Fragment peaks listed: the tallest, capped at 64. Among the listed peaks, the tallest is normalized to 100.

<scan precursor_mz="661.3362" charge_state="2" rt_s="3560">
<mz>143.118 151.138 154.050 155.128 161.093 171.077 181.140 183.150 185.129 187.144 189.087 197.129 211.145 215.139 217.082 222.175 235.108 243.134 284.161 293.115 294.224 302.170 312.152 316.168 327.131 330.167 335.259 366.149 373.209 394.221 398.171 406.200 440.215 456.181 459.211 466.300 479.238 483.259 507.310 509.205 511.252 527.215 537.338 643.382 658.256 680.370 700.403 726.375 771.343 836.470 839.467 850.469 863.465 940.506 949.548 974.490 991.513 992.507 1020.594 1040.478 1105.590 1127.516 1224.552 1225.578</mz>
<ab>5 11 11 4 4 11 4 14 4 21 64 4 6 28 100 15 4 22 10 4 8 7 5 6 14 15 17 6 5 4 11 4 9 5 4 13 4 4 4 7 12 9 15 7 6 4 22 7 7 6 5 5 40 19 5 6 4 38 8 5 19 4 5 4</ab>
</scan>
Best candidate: SEIEYYAMLAK[Label:2H(4)]
Posterior probability: 99%
Calculated mass: 1320.6573 Da; Precursor error: +0.4 ppm; Share of listed intensity explained: 64%; Bonds covered: 9 of 10; Source protein: Large ribosomal subunit protein eL30 (RPL30, P62888); Position in protein: 58-68
Labelled peaks: 151.138 is y1, 185.129 is internal LA, 189.087 is a2, 215.139 is internal EI-CO, 217.082 is b2, 222.175 is y2, 235.108 is internal YA, 243.134 is internal EI, 293.115 is internal EY, 302.170 is a3, 316.168 is internal AML, 330.167 is b3, 335.259 is y3, 366.149 is internal YAM, 398.171 is internal YYA, 406.200 is internal IEY, 456.181 is internal EYY, 459.211 is b4, 466.300 is y4, 527.215 is internal EYYA, 537.338 is y5, 700.403 is y6, 863.465 is y7, 974.490 is y8-H2O, 992.507 is y8, 1105.590 is y9

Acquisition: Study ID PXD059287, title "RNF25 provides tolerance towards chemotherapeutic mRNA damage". Taxonomy: Homo sapiens. The sample: strain: HAP1; material: cells; dose: 5 µM; time: 4 hours; extract: diGly (ubiquitin remnant) peptide enrichment. Digestion: trypsin. Recorded with HCD fragmentation (instrument: Q Exactive Plus).